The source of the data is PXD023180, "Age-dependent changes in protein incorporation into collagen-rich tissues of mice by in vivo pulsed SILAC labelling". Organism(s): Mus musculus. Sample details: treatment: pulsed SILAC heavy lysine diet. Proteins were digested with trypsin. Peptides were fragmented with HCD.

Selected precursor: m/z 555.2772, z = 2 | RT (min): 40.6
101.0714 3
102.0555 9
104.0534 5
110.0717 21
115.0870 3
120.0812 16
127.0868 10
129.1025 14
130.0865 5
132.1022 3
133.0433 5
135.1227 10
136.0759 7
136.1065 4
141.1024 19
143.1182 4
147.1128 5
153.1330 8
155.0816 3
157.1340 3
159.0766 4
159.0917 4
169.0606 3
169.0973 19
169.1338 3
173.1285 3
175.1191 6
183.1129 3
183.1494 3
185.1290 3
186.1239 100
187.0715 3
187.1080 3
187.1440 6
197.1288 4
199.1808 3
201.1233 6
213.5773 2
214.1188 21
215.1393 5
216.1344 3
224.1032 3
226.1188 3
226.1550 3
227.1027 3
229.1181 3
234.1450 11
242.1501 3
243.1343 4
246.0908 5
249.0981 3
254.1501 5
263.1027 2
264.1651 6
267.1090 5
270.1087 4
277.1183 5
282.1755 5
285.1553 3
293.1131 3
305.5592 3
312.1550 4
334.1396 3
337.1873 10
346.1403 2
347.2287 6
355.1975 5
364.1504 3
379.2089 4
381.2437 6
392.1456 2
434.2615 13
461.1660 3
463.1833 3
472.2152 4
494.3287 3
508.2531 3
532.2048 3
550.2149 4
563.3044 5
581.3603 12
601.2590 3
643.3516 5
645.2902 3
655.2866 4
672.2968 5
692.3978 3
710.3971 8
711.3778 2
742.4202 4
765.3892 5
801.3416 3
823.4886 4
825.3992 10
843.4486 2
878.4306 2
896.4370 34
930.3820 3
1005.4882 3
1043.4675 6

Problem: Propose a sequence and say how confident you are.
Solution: NVADFESLSK (prob. 99%)

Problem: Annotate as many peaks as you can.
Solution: 147.1128 (y1) | 234.1450 (y2) | 347.2287 (y3) | 434.2615 (y4) | 563.3044 (y5) | 825.3992 (y7) | 896.4370 (y8) | 214.1188 (b2) | 285.1553 (b3) | 129.1025 (y1-18) | 130.0865 (y1-17) | 216.1344 (y2-18) | 878.4306 (y8-18) | 186.1239 (a2) | 334.1396 (internal-ADF) | 346.1403 (internal-FES-18) | 364.1504 (internal-FES) | 392.1456 (internal-DFE) | 463.1833 (internal-ADFE) | 102.0555 (imm(E)) | 120.0812 (imm(F))